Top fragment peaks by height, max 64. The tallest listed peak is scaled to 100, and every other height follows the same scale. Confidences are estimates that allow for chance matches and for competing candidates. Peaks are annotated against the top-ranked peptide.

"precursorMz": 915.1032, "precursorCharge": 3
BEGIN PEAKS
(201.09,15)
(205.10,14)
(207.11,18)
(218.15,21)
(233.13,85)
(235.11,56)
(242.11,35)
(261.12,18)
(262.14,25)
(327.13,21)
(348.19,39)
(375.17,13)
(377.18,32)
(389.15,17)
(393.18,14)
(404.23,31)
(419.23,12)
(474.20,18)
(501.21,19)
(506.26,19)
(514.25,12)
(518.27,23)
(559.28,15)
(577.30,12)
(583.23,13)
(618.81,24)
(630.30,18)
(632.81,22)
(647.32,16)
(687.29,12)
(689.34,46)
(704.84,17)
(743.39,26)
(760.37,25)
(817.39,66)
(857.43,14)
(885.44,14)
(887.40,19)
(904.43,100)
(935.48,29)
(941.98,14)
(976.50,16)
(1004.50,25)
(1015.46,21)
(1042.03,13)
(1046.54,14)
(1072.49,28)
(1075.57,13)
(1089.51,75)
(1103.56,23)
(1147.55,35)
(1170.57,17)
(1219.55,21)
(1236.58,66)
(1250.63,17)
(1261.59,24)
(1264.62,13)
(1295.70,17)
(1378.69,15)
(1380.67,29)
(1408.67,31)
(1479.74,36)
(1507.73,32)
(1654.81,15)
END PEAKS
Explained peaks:
y2: 218.15
PDN internal: 327.13
b4: 375.17
y3: 404.23
PDNF internal: 474.20
y4: 518.27
y6: 689.34
y7: 760.37
y8: 817.39
y9-NH3: 887.40
y9: 904.43
y10-NH3: 1015.46
y11-NH3: 1072.49
y11: 1089.51
b14: 1654.81
Putative IDs:
1) GPYGQLFRPDNFVYGQSGAGNNWAK | 90%
Calculated monoisotopic mass: 2742.2939 Da
Precursor mass error: -2.2 ppm
Intensity explained: 32%
Bonds covered: 9 of 24
Specificity: one end was not made by the enzyme
Order not shown by the fragments: G1-G4, Q5-Y14, G15-Q16, G20-N21, A24-K25

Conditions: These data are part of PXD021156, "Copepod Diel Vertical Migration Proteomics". The proteins were cleaved with trypsin. MS instrument: Q Exactive | fragmentation: HCD.